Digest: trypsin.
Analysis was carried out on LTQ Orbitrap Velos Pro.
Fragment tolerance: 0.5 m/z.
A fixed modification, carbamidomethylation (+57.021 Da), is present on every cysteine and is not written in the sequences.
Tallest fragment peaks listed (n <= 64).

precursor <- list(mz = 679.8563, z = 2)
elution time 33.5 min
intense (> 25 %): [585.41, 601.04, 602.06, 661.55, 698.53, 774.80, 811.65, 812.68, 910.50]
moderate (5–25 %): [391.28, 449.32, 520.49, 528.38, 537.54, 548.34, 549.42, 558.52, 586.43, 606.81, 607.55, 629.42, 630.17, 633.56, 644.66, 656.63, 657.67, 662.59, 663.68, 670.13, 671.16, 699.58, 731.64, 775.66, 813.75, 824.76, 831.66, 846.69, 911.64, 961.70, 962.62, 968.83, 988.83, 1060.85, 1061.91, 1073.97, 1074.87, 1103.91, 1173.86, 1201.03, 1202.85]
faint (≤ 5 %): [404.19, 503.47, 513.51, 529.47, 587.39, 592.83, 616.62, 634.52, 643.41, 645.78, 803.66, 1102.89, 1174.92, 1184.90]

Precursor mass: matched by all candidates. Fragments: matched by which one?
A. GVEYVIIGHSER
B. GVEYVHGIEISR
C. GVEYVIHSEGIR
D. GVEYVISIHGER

The answer is A, GVEYVIIGHSER. Matched b and y ions: 18 for A, 11 for B, 12 for C and 13 for D.

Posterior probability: 0.99
Identified fragments: 391.28 (y3) | 449.32 (b4) | 520.49 (a5) | 528.38 (y4) | 529.47 (y4 isotope) | 537.54 (y9^2) | 548.34 (b5) | 549.42 (b5 isotope) | 585.41 (y5) | 586.43 (y5 isotope) | 633.56 (a6) | 643.41 (b6-H2O) | 661.55 (b6) | 662.59 (b6 isotope) | 671.16 (precursor-H2O^2) | 698.53 (y6) | 699.58 (y6 isotope) | 774.80 (b7) | 775.66 (b7 isotope) | 803.66 (a8) | 811.65 (y7) | 812.68 (y7 isotope) | 831.66 (b8) | 910.50 (y8) | 911.64 (y8 isotope) | 968.83 (b9) | 1202.85 (y10)